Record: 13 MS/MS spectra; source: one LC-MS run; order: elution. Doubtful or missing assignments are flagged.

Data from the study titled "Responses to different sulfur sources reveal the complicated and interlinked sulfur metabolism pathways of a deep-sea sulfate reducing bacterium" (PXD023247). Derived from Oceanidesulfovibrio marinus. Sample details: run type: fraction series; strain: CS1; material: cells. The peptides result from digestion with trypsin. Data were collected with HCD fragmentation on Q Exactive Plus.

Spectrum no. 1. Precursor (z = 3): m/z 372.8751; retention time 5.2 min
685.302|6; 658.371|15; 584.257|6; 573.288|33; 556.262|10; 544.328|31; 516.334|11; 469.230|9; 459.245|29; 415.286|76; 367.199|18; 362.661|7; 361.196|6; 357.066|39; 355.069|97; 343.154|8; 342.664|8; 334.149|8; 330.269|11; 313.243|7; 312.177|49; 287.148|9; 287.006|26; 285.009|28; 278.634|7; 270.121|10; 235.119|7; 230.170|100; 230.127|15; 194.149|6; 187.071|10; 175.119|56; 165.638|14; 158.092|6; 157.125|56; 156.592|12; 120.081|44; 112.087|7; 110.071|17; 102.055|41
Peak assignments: 175.119 is y1 +R | 312.177 is y2 +H | 156.592 is y2^2+ | 459.245 is y3 +F | 230.127 is y3^2+ | 573.288 is y4 +N | 287.148 is y4^2+ | 415.286 is b2 +K[+229.1629]G | 544.328 is b3 +E | 658.371 is b4 +N | 158.092 is y1-NH3 | 556.262 is y4-NH3 | 278.634 is y4-NH3^2+ | 685.302 is y5-NH3 | 342.664 is y5-H2O^2+ | 343.154 is y5-NH3^2+ | 330.269 is a1 | 516.334 is a3 | 367.199 is precursor-NH3^3+ | 187.071 is int GE | 102.055 is immonium E | 110.071 is immonium H | 112.087 is immonium R-NH3 | 120.081 is immonium F | 230.170 is intact tag
Potential peptides:
1. K[+229.1629]GENFHR, probability 80%
Measured neutral mass: 1115.603 Da

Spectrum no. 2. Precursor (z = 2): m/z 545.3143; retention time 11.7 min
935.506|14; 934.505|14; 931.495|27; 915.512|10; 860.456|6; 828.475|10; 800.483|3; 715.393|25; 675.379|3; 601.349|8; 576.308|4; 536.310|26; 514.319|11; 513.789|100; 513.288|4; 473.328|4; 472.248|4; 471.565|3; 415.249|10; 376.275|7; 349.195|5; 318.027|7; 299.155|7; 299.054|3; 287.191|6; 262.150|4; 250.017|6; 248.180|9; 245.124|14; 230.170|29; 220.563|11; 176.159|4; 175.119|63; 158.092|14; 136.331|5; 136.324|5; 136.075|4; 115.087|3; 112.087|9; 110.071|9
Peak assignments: 175.119 is y1 +R | 262.150 is y2 +S | 576.308 is y5 +SNL | 675.379 is y6 +V | 287.191 is b1 +[+229.1629]-G | 415.249 is b2 +Q | 514.319 is b3 +V | 601.349 is b4 +S | 715.393 is b5 +N | 828.475 is b6 +L | 915.512 is b7 +S | 158.092 is y1-NH3 | 245.124 is y2-NH3 | 472.248 is y4-NH3 | 800.483 is a6 | 536.310 is precursor-H2O^2+ | 112.087 is immonium R-NH3 | 230.170 is intact tag
Potential peptides:
1. [+229.1629]-GQVSNLSR, probability 99%
Elemental formula: C42[13C]4H81N14[15N]O15 | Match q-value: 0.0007 | Source protein: Exodeoxyribonuclease 7 large subunit (xseA, A0A6P1ZFF6) | Protein's organism: Oceanidesulfovibrio marinus | Measured neutral mass: 1088.614 Da

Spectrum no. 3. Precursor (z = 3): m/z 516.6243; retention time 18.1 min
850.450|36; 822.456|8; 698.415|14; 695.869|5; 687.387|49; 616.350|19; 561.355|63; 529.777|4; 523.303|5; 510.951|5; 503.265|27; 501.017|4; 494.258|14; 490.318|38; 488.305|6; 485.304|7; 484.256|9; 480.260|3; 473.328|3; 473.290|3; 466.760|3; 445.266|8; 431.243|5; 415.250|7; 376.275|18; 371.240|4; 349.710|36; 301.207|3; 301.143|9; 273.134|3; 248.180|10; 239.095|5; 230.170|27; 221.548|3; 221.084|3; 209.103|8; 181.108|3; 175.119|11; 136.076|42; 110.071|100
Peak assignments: 376.275 is y1 +K[+229.1629] | 490.318 is y2 +N | 561.355 is y3 +A | 698.415 is y4 +H | 349.710 is y4^2+ | 431.243 is y5^2+ +Y | 466.760 is y6^2+ +A | 523.303 is y7^2+ +I | 301.207 is b1 +[+229.1629]-A | 503.265 is b3 +SD | 616.350 is b4 +I | 687.387 is b5 +A | 850.450 is b6 +Y | 494.258 is b7^2+ +H | 529.777 is b8^2+ +A | 473.290 is y2-NH3 | 822.456 is a6 | 510.951 is precursor-NH3^3+ | 181.108 is int HA-CO | 209.103 is int HA | 110.071 is immonium H | 136.076 is immonium Y | 230.170 is intact tag
Potential peptides:
1. [+229.1629]-ASDIAYHANK[+229.1629], probability 99%
Elemental formula: C63[13C]8H112N16[15N]2O20 | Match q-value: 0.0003 | Source protein: Arginine--tRNA ligase (argS, A0ABX6NAA8) | Protein's organism: Oceanidesulfovibrio marinus | Measured neutral mass: 1546.851 Da | Termini: one end was not made by the enzyme

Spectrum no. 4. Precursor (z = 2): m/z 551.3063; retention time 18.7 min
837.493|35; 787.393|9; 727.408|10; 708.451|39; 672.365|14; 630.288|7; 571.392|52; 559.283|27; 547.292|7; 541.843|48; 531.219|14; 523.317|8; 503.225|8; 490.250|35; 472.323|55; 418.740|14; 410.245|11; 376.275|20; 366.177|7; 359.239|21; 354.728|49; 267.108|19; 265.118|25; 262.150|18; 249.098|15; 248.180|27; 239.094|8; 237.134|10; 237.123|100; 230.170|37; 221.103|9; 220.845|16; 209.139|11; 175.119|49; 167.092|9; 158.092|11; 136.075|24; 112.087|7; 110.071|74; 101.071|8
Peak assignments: 175.119 is y1 +R | 359.239 is y3 +AL | 472.323 is y4 +I | 571.392 is y5 +V | 708.451 is y6 +H | 354.728 is y6^2+ | 837.493 is y7 +E | 265.118 is b2 +TY | 531.219 is b4 +EH | 630.288 is b5 +V | 158.092 is y1-NH3 | 410.245 is y7-H2O^2+ | 237.123 is a2 | 503.225 is a4 | 209.139 is int HV-CO | 237.134 is int HV | 249.098 is int EH-H2O | 267.108 is int EH | 366.177 is int EHV | 110.071 is immonium H | 112.087 is immonium R-NH3 | 136.075 is immonium Y
Potential peptides:
1. TYEHVIALR, probability 99%
Elemental formula: C50H80N14O14 | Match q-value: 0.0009 | Measured neutral mass: 1100.598 Da

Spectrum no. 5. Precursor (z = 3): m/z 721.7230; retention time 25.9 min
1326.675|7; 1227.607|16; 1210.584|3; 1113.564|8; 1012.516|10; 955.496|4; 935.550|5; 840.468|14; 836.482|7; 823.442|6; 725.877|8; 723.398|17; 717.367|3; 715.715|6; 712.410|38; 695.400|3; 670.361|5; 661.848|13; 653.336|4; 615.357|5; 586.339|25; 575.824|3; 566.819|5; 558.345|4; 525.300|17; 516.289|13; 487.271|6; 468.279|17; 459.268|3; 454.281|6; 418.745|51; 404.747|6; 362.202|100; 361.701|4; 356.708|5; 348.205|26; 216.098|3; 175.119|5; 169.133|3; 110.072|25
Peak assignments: 175.119 is y1 +R | 459.268 is y4 +GNL | 516.289 is y5 +G | 615.357 is y6 +V | 712.410 is y7 +P | 356.708 is y7^2+ | 840.468 is y8 +Q | 955.496 is y9 +D | 1012.516 is y10 +G | 1113.564 is y11 +T | 1227.607 is y12 +N | 1326.675 is y13 +V | 487.271 is b2 +[+229.1629]-EQ | 586.339 is b3 +V | 723.398 is b4 +H | 362.202 is b4^2+ | 836.482 is b5 +L | 418.745 is b5^2+ | 935.550 is b6 +V | 468.279 is b6^2+ | 525.300 is b7^2+ +N | 575.824 is b8^2+ +T | 661.848 is b10^2+ +GD | 725.877 is b11^2+ +Q | 823.442 is y8-NH3 | 1210.584 is y12-NH3 | 566.819 is b8-H2O^2+ | 653.336 is b10-NH3^2+ | 717.367 is b11-NH3^2+ | 558.345 is a3 | 695.400 is a4 | 715.715 is precursor-NH3^3+ | 216.098 is int NT | 110.072 is immonium H
Potential peptides:
1. [+229.1629]-EQVHLVNTGDQPVGGNLR isolated at M+1, probability 99%
Elemental formula: C89[13C]4H153N28[15N]O30 | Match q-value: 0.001 | Measured neutral mass: 2162.147 Da (M+1 peak)

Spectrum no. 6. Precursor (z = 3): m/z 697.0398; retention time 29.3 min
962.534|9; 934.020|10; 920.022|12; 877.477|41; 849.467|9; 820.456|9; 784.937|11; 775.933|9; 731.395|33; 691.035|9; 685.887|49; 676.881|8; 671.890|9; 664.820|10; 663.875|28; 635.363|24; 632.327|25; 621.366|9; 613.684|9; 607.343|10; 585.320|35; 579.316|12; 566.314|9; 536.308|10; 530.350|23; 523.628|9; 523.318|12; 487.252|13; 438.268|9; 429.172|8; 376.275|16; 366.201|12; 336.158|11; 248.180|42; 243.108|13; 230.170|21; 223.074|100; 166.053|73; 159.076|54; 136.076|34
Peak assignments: 376.275 is y1 +K[+229.1629] | 536.308 is y2 +C[+57.0215] | 607.343 is y3 +A | 691.035 is precursor-NH3^3+ | 230.170 is intact tag
Potential peptides:
1. [+229.1629]-HLVLNC[+57.0215]INC[+57.0215]QAC[+57.0215]K[+229.1629] isolated at M+1, probability 30%
Measured neutral mass: 2088.098 Da (M+1 peak)

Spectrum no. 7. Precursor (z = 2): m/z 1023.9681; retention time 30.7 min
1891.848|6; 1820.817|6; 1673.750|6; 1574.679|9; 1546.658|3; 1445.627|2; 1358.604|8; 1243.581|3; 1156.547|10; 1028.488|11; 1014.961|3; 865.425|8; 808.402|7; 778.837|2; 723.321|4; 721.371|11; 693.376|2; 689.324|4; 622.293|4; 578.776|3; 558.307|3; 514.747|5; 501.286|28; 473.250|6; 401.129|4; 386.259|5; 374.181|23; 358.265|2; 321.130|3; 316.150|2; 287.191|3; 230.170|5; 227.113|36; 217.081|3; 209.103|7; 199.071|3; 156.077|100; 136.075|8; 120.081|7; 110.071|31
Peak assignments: 156.077 is y1 +H | 227.113 is y2 +A | 374.181 is y3 +F | 473.250 is y4 +V | 689.324 is y6 +SE | 287.191 is b1 +[+229.1629]-G | 386.259 is b2 +V | 501.286 is b3 +D | 558.307 is b4 +G | 721.371 is b5 +Y | 808.402 is b6 +S | 865.425 is b7 +G | 1028.488 is b8 +Y | 1156.547 is b9 +Q | 1243.581 is b10 +S | 1358.604 is b11 +D | 1445.627 is b12 +S | 1574.679 is b13 +E | 1673.750 is b14 +V | 1820.817 is b15 +F | 1891.848 is b16 +A | 209.103 is y2-H2O | 358.265 is a2 | 693.376 is a5 | 1014.961 is precursor-H2O^2+ | 199.071 is int SE-H2O | 217.081 is int SE | 316.150 is int SEV | 110.071 is immonium H | 120.081 is immonium F | 136.075 is immonium Y | 230.170 is intact tag
Potential peptides:
1. [+229.1629]-GVDGYSGYQSDSEVFAH, probability 99%
Elemental formula: C87[13C]4H128N21[15N]O32 | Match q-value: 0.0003 | Source protein: Glutamate synthase (DQK91_01375, A0A6P1ZLE9) | Protein's organism: Oceanidesulfovibrio marinus | Measured neutral mass: 2045.922 Da | Termini: one end was not made by the enzyme

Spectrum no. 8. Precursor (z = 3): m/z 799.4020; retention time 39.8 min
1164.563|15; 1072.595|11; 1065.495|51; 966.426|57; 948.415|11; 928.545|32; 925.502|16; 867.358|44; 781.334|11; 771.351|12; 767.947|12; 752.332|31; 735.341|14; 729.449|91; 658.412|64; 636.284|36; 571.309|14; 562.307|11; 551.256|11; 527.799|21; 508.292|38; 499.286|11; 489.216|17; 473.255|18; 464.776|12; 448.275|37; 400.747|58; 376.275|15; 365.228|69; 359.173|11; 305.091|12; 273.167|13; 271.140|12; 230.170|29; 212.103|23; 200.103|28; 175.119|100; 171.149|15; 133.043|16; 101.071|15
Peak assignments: 175.119 is y1 +R | 551.256 is y4 +SAW[+31.9898] | 752.332 is y6 +NS | 867.358 is y7 +D | 966.426 is y8 +V | 1065.495 is y9 +V | 1164.563 is y10 +V | 448.275 is b2 +[+229.1629]-FA | 658.412 is b4 +PI | 729.449 is b5 +A | 928.545 is b7 +AQ | 1072.595 is b9 +SG | 948.415 is y8-H2O | 200.103 is int AQ | 271.140 is int AAQ | 305.091 is int SGC[+57.0215] | 359.173 is int C[+57.0215]VV | 101.071 is immonium Q | 133.043 is immonium C(cam) | 230.170 is intact tag
Potential peptides:
1. [+229.1629]-FAPIAAQSGC[+57.0215]VVVDNSSAW[+31.9898]R, probability 85%
Elemental formula: C101[13C]4H163N28[15N]O33S | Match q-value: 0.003 | Source protein: Aspartate-semialdehyde dehydrogenase (asd, A0A6P1ZPW2) | Protein's organism: Oceanidesulfovibrio marinus | Measured neutral mass: 2395.184 Da

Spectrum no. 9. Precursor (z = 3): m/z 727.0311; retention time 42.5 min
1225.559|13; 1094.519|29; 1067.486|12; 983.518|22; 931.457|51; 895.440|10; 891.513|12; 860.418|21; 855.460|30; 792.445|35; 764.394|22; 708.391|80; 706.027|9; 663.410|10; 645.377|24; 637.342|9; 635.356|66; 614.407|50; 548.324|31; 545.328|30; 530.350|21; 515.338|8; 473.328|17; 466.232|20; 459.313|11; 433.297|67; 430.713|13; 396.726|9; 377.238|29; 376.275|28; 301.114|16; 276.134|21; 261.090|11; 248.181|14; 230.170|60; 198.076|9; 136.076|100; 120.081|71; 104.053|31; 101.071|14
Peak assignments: 376.275 is y1 +K[+229.1629] | 433.297 is y2 +G | 548.324 is y3 +N[+0.9840] | 635.356 is y4 +S | 764.394 is y5 +E | 895.440 is y6 +M | 1067.486 is y8 +GD | 377.238 is b1 +[+229.1629]-F | 545.328 is b3 +PA | 708.391 is b4 +Y | 855.460 is b5 +F | 983.518 is b6 +Q | 261.090 is int ME | 276.134 is int FQ | 301.114 is int QGD | 101.071 is immonium Q | 104.053 is immonium M | 120.081 is immonium F | 136.076 is immonium Y | 230.170 is intact tag
Potential peptides:
1. [+229.1629]-FPAYFQQGDMESN[+0.9840]GK[+229.1629] isolated at M+1, probability 90%
Elemental formula: C92[13C]8H146N20[15N]2O30S | Source protein: Glucose-6-phosphate isomerase (pgi, A0ABX6NKC6) | Protein's organism: Oceanidesulfovibrio marinus | Measured neutral mass: 2178.071 Da (M+1 peak)

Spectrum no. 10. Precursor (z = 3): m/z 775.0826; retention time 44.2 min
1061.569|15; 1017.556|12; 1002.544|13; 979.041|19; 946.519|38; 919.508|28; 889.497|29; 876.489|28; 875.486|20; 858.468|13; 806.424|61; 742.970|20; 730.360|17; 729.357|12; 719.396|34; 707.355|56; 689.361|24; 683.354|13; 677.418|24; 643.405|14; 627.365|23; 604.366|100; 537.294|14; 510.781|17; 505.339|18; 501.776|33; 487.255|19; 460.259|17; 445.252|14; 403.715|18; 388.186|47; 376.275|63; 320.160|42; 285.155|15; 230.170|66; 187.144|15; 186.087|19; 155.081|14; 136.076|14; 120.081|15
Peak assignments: 320.160 is y3 +PGF | 677.418 is y4 +K[+229.1629] | 889.497 is y6 +PD | 445.252 is y6^2+ | 946.519 is y7 +G | 1017.556 is y8 +A | 707.355 is b5 | 806.424 is b6 +V | 919.508 is b7 +L | 1002.544 is b16^2+ | 627.365 is int GPDK[+229.1629] | 120.081 is immonium F | 136.076 is immonium Y | 230.170 is intact tag
Potential peptides:
1. [+229.1629]-AAGYDVLTATNAGPDK[+229.1629]PGF, probability 90%
Elemental formula: C99[13C]8H165N23[15N]2O32 | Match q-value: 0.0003 | Measured neutral mass: 2322.226 Da | Termini: one end was not made by the enzyme

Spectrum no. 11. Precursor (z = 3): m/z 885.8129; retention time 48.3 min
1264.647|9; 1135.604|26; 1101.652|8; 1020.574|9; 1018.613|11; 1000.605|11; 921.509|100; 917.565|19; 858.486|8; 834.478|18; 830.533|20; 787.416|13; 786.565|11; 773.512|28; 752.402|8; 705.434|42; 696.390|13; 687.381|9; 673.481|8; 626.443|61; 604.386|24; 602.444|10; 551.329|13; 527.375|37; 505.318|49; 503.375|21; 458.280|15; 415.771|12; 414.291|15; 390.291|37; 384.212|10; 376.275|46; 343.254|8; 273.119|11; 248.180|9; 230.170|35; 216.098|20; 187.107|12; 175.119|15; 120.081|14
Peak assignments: 376.275 is y1 +K[+229.1629] | 505.318 is y2 +E | 604.386 is y3 +V | 705.434 is y4 +T | 834.478 is y5 +E | 921.509 is y6 +S | 1020.574 is y7 +V | 1135.604 is y8 +N[+0.9840] | 1264.647 is y9 +E | 414.291 is b2 +[+229.1629]-AL | 527.375 is b3 +I | 626.443 is b4 +V | 773.512 is b5 +F | 830.533 is b6 +G | 917.565 is b7 +S | 1018.613 is b8 +T | 1000.605 is b8-H2O | 1101.652 is b9-H2O | 187.107 is int VS | 216.098 is int NT | 273.119 is int TGN | 120.081 is immonium F | 230.170 is intact tag
Potential peptides:
1. [+229.1629]-ALIVFGSTTGNTEN[+0.9840]VSETVEK[+229.1629], probability 98%
Elemental formula: C110[13C]8H193N25[15N]2O41 | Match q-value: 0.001 | Source protein: Flavodoxin (DQK91_10335, A0A6P1ZH82) | Protein's organism: Oceanidesulfovibrio marinus | Measured neutral mass: 2654.417 Da

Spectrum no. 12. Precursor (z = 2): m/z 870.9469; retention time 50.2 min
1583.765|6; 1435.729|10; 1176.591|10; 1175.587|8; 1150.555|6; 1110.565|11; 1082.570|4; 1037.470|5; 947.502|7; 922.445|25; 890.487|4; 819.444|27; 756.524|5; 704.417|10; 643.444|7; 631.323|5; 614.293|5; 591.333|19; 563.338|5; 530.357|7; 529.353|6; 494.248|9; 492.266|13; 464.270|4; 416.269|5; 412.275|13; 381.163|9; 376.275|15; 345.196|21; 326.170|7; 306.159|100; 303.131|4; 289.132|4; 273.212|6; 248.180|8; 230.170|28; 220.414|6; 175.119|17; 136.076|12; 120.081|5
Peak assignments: 175.119 is y1 +R | 306.159 is y2 +M | 631.323 is y5 +PLD | 922.445 is y8 +AGY | 1037.470 is y9 +N[+0.9840] | 1150.555 is y10 +I | 345.196 is b1 +[+229.1629]-D | 492.266 is b2 +F | 591.333 is b3 +V | 704.417 is b4 +I | 819.444 is b5 +N[+0.9840] | 890.487 is b6 +A | 947.502 is b7 +G | 1110.565 is b8 +Y | 1435.729 is b11 +PLD | 289.132 is y2-NH3 | 614.293 is y5-NH3 | 464.270 is a2 | 563.338 is a3 | 1082.570 is a8 | 326.170 is int PLD | 120.081 is immonium F | 136.076 is immonium Y | 230.170 is intact tag
Potential peptides:
1. [+229.1629]-DFVIN[+0.9840]AGYPLDMR, probability 99%
Elemental formula: C76[13C]4H122N17[15N]O23S | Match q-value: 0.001 | Source protein: sulfate adenylyltransferase (sat, A0A6P1ZKR7) | Protein's organism: Oceanidesulfovibrio marinus | Measured neutral mass: 1739.879 Da

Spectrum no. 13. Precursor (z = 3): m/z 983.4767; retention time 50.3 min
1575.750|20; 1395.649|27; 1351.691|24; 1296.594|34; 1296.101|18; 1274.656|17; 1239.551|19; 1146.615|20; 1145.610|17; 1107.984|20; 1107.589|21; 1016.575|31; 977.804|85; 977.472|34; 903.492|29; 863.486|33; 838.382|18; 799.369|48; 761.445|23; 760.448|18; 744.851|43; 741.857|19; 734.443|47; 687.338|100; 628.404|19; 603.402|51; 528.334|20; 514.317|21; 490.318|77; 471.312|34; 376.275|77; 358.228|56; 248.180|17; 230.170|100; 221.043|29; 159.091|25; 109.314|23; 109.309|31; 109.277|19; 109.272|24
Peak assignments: 376.275 is y1 +K[+229.1629] | 490.318 is y2 +N | 603.402 is y3 +L | 734.443 is y4 +M | 863.486 is y5 +E | 1351.691 is y10 | 744.851 is y11^2+ +D[+21.9819] | 1239.551 is y20^2+ | 1296.101 is y21^2+ +L | 358.228 is b1 +[+229.1629]-Q | 471.312 is b2 +L | 528.334 is b3 +G | 903.492 is b6 +FNN | 1016.575 is b7 +I | 1145.610 is b8 +E | 1274.656 is b9 +E | 977.472 is precursor-H2O^3+ | 977.804 is precursor-NH3^3+ | 159.091 is immonium W | 230.170 is intact tag | 1146.615 is b8 isotope | 1296.594 is y21^2+ isotope
Potential peptides:
1. [+229.1629]-QLGFNNIEEADDGSTGWEMLNK[+229.1629], carrying a sodium ion in place of a proton (+21.982 Da) at an undetermined site, probability 90%
Source protein: Response regulator (DQK91_15545, A0A6P1ZEN5) | Protein's organism: Oceanidesulfovibrio marinus | Measured neutral mass: 2947.408 Da